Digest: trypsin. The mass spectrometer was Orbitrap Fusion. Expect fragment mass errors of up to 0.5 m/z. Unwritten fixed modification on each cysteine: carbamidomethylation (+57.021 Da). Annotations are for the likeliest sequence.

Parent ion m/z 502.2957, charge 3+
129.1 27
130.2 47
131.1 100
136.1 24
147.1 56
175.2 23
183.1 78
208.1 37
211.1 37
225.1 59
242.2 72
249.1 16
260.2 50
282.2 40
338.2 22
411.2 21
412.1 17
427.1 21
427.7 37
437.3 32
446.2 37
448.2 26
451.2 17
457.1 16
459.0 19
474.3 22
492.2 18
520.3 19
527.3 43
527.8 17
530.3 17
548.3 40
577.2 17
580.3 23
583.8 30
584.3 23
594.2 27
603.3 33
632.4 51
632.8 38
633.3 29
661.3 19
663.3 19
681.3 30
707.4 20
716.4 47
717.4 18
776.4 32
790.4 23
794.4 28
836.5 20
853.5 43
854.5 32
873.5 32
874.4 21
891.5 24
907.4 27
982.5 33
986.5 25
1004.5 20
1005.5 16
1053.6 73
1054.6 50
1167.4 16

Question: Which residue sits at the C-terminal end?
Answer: Lysine (K).

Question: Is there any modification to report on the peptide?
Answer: No reportable modification.

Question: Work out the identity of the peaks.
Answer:
- y1+ +K, 147.1
- y2+ +L, 260.2
- y4+ +TL, 474.3
- y5+ +E, 603.3
- y6+ +L, 716.4
- y7+ +H, 853.5
- y7++, 427.7
- y8+ +E, 982.5
- y8++, 492.2
- y9+ +A, 1053.6
- y9++, 527.3
- y10++ +L, 583.8
- y11++ +P, 632.4
- b2+ +LQ, 242.2
- y1-H2O+, 129.1
- y7-NH3+, 836.5
- b2-NH3+, 225.1
- y6+ M+1, 717.4
- y9+ M+1, 1054.6

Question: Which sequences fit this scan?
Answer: {"LQPLAEHLETLLK": 0.99}

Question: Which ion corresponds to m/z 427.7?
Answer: m/z 427.7 is assigned as y7++, that is, the last 7 residues (HLETLLK), charge 2+.

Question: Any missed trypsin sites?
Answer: None were missed.